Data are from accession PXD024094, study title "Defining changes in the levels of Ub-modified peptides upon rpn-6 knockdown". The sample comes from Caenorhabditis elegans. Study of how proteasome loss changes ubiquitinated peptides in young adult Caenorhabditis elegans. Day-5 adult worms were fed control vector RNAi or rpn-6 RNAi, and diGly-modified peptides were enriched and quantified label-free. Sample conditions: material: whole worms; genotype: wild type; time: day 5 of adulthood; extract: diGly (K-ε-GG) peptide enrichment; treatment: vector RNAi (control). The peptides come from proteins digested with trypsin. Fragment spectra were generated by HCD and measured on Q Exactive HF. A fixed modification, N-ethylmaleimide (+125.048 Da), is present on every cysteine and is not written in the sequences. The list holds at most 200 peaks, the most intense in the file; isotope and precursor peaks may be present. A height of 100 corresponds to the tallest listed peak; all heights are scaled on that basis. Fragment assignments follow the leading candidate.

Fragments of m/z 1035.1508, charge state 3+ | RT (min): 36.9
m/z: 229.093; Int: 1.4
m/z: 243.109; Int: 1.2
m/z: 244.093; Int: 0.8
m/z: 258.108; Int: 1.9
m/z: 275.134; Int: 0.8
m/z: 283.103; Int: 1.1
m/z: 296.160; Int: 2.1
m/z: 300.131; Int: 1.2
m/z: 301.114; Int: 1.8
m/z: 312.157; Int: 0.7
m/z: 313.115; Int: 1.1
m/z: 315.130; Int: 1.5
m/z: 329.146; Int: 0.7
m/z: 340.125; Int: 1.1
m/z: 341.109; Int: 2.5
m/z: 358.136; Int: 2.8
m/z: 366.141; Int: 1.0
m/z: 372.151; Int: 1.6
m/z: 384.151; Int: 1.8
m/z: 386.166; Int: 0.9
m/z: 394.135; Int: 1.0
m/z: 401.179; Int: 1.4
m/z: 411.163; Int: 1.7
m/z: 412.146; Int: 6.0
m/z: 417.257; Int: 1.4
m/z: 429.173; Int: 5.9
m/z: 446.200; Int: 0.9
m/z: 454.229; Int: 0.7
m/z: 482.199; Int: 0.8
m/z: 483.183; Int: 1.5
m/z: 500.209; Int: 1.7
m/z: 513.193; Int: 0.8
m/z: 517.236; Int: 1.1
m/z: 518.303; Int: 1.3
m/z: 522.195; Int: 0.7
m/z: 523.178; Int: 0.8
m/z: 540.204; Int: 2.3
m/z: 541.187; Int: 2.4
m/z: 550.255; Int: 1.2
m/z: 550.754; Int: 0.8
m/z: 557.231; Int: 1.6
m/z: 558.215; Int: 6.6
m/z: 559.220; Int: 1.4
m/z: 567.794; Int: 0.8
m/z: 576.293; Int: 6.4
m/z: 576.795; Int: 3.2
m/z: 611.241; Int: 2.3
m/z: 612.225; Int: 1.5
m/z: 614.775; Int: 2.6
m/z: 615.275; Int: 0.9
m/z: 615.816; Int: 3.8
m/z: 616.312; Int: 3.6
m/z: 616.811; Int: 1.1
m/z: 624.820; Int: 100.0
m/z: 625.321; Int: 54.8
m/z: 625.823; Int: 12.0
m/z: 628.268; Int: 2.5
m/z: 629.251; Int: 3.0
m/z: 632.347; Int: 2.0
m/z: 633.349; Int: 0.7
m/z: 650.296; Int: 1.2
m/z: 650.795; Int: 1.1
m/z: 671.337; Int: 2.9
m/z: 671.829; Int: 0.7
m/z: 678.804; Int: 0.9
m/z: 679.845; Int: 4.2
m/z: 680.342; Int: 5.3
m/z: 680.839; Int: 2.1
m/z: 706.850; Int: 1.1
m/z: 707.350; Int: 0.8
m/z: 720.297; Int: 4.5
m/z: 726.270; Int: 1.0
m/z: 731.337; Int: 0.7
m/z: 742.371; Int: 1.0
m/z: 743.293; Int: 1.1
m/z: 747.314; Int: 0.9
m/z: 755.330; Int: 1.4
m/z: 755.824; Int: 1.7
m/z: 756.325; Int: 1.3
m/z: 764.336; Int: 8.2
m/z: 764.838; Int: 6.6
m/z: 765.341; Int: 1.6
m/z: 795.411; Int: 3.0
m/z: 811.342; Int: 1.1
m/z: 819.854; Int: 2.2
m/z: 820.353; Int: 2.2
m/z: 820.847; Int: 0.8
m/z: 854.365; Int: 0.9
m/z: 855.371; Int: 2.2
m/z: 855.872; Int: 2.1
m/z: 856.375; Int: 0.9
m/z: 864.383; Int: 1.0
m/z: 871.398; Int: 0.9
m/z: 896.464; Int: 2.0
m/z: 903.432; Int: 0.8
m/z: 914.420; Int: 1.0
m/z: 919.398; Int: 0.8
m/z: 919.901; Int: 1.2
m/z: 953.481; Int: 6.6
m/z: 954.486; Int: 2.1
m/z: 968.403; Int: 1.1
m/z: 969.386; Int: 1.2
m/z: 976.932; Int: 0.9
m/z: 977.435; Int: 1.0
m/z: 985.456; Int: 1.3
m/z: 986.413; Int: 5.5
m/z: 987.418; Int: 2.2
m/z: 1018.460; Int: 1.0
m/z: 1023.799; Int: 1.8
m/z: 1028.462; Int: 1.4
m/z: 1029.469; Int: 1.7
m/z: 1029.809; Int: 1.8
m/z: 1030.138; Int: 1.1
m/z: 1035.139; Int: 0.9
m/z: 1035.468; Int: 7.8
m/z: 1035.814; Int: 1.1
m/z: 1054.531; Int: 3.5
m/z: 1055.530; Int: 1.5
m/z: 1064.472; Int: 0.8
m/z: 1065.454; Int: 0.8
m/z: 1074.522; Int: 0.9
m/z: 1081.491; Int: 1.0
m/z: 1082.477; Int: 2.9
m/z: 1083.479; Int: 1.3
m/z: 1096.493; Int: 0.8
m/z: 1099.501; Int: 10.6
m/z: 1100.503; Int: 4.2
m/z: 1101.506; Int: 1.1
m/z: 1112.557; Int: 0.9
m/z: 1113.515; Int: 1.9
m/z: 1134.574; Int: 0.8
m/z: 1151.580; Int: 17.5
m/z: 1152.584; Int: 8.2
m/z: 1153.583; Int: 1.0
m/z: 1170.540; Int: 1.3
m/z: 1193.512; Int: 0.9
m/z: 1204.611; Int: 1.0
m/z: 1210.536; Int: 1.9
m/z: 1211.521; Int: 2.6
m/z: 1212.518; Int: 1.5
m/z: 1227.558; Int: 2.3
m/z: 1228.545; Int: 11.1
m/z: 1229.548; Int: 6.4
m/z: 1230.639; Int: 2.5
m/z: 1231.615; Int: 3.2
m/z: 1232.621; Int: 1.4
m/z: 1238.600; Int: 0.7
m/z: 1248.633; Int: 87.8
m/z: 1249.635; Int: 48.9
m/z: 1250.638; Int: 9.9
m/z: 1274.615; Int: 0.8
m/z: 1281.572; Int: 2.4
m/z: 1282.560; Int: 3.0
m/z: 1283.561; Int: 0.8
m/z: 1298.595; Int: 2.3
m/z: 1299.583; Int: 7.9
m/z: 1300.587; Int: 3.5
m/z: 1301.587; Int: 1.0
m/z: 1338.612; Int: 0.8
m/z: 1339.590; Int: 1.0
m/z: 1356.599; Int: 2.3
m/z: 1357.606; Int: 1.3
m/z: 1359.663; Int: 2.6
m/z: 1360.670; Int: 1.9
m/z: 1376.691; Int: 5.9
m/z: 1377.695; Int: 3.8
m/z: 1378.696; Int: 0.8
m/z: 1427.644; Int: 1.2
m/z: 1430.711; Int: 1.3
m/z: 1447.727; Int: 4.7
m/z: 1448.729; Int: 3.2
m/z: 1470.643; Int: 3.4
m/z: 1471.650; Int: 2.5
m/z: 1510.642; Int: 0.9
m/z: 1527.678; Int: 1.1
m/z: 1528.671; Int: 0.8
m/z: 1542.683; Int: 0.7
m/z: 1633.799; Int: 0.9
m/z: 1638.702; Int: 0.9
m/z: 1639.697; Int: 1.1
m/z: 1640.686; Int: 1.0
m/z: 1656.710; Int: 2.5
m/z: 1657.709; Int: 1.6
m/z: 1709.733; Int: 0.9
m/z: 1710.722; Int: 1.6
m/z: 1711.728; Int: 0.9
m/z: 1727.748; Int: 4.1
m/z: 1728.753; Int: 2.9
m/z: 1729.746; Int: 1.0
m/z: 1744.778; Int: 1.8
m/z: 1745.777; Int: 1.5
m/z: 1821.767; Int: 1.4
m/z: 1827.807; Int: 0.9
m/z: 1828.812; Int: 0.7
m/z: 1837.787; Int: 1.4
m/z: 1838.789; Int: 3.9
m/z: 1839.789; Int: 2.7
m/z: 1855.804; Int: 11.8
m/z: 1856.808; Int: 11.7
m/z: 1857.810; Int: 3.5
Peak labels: 417.257 y2; 518.303 y3; 632.347 y4; 795.411 y5; 896.464 y6; 953.481 y7; 1054.531 y8; 1151.580 y9; 576.293 y9++; 1248.633 y10; 624.820 y10++; 1376.691 y11; 1447.727 y12; 1633.799 y14; 315.130 b3; 429.173 b4; 558.215 b5; 629.251 b6; 743.293 b7; 871.398 b8; 986.413 b9; 1099.501 b10; 550.255 b10++; 1228.545 b11; 614.775 b11++; 1299.583 b12; 650.296 b12++; 1356.599 b13; 678.804 b13++; 1470.643 b14; 1527.678 b15; 764.336 b15++; 1656.710 b16; 1727.748 b17; 864.383 b17++; 1855.804 b18; 976.932 b19++; 1231.615 y10-NH3; 615.816 y10-H2O++; 1359.663 y11-NH3; 679.845 y11-H2O++; 680.342 y11-NH3++; 1430.711 y12-NH3; 411.163 b4-H2O; 412.146 b4-NH3; 540.204 b5-H2O; 541.187 b5-NH3; 611.241 b6-H2O; 612.225 b6-NH3; 726.270 b7-NH3; 854.365 b8-NH3; 968.403 b9-H2O; 969.386 b9-NH3; 1081.491 b10-H2O; 1082.477 b10-NH3; 1210.536 b11-H2O; 1211.521 b11-NH3; 1281.572 b12-H2O; 1282.560 b12-NH3; 1510.642 b15-NH3; 755.330 b15-H2O++; 755.824 b15-NH3++; 1638.702 b16-H2O; 819.854 b16-H2O++; 1709.733 b17-H2O; 1710.722 b17-NH3; 855.371 b17-H2O++; 1837.787 b18-H2O; 1838.789 b18-NH3; 919.398 b18-H2O++; 919.901 b18-NH3++; 401.179 a4; 1827.807 a18; 1029.469 precursor-NH3+++; 229.093 int(NN); 243.109 int(AGN); 244.093 int(NE); 258.108 int(EAG); 283.103 int(NGE-H2O); 296.160 int(PPT); 300.131 int(ANN); 301.114 int(NGE); 329.146 int(EAQ); 340.125 int(NNE-H2O); 358.136 int(NNE); 372.151 int(EAGN); 386.166 int(GEAQ); 454.229 int(PPTGT); 550.754 b10++ iso1; 559.220 b5 iso1; 576.795 y9++ iso1; 615.275 b11++ iso1; 616.312 y10-H2O++ iso1; 616.811 y10-H2O++ iso2; 625.321 y10++ iso1; 625.823 y10++ iso2; 633.349 y4 iso1; 650.795 b12++ iso1; 680.839 y11-NH3++ iso1; 756.325 b15-NH3++ iso1; 764.838 b15++ iso1; 765.341 b15++ iso2; 820.353 b16-H2O++ iso1; 820.847 b16-H2O++ iso2; 855.872 b17-H2O++ iso1; 856.375 b17-H2O++ iso2; 954.486 y7 iso1; 977.435 b19++ iso1; 987.418 b9 iso1; 1029.809 precursor-NH3+++ iso1; 1030.138 precursor-NH3+++ iso2; 1055.530 y8 iso1; 1083.479 b10-NH3 iso1; 1100.503 b10 iso1; 1101.506 b10 iso2; 1152.584 y9 iso1; 1153.583 y9 iso2; 1212.518 b11-NH3 iso1; 1229.548 b11 iso1; 1232.621 y10-NH3 iso1; 1249.635 y10 iso1; 1250.638 y10 iso2; 1283.561 b12-NH3 iso1; 1300.587 b12 iso1; 1301.587 b12 iso2; 1357.606 b13 iso1; 1360.670 y11-NH3 iso1; 1377.695 y11 iso1; 1378.696 y11 iso2; 1448.729 y12 iso1; 1471.650 b14 iso1; 1528.671 b15 iso1; 1639.697 b16-H2O iso1; 1657.709 b16 iso1; 1711.728 b17-NH3 iso1; 1728.753 b17 iso1; 1729.746 b17 iso2; 1828.812 a18 iso1; 1839.789 b18-NH3 iso1; 1856.808 b18 iso1; 1857.810 b18 iso2
Matches: {"[Acetyl]-SANNEANKDLEAGNGEAQPPTGTYNTK[GG]R": "high, 99%"}
Modifications: acetylation on the N-terminus and a diglycine remnant of ubiquitin on K27
Chemical formula: C126H199N41O51
Error: +2.2 ppm
Intensity explained: 89%
Bond coverage: 24 of 27
Precursor neutral mass: 3102.431 Da